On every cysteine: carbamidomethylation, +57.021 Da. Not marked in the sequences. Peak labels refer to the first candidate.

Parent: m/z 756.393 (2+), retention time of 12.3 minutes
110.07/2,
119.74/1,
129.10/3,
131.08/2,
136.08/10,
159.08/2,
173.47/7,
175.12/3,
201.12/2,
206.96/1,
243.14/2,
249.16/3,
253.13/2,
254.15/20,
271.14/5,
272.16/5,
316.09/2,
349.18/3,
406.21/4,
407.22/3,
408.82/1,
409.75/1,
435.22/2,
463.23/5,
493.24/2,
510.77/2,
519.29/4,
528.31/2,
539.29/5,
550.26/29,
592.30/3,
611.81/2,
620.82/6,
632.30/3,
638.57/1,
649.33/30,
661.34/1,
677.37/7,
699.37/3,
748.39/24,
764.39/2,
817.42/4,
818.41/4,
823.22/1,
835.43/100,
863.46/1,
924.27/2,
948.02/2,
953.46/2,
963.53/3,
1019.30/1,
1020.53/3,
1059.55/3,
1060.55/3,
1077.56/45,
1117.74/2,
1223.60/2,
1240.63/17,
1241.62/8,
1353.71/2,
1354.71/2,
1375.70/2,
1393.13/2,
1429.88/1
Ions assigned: y1+ = 175.12, y3+ = 349.18, y4+ = 463.23, y5+ = 550.26, y6+ = 649.33, y7+ = 748.39, y8+ = 835.43, y9+ = 1077.56, y9++ = 539.29, y10+ = 1240.63, y10++ = 620.82, y11+ = 1353.71, b2+ = 159.08, b3+ = 272.16, b4+ = 435.22, b5+ = 677.37, b6+ = 764.39, b7+ = 863.46, y6-NH3+ = 632.30, y8-H2O+ = 817.42, y9-H2O+ = 1059.55, y9-NH3+ = 1060.55, y10-NH3+ = 1223.60, y10-H2O++ = 611.81, b3-H2O+ = 254.15, a2+ = 131.08, internal SL = 201.12, internal YK[GG] = 406.21, internal YK[GG]S = 493.24, internal LYK[GG] = 519.29, internal K[GG]SVV = 528.31, internal YK[GG]SV = 592.30, Imm-Y = 136.08, y11+ isotope = 1354.71
Sequence: ASLYK[GG]SVVSNSSR
Confidence in the match: very strong, 99%
Modifications: a diglycine remnant of ubiquitin on K5
Elemental formula: C63H106N20O23
Share of listed intensity explained: 83%
Backbone bonds with an ion: 10 of 12
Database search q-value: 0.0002
Source protein: Flavin-containing monooxygenase 1 (Fmo1, P50285)
Location: 52-64
Protein's organism: Mus musculus
Order not shown by the fragments: A1-S2

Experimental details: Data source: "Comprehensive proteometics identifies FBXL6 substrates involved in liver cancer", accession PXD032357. The biological material was derived from Mus musculus. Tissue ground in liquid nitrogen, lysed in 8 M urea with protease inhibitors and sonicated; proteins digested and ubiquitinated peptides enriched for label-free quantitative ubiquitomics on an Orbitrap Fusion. Conditions of this sample: material: liver tissue; health: tumour-adjacent tissue. The digestion used trypsin. Mass spectrometer: Orbitrap Fusion. Fragmentation method: HCD.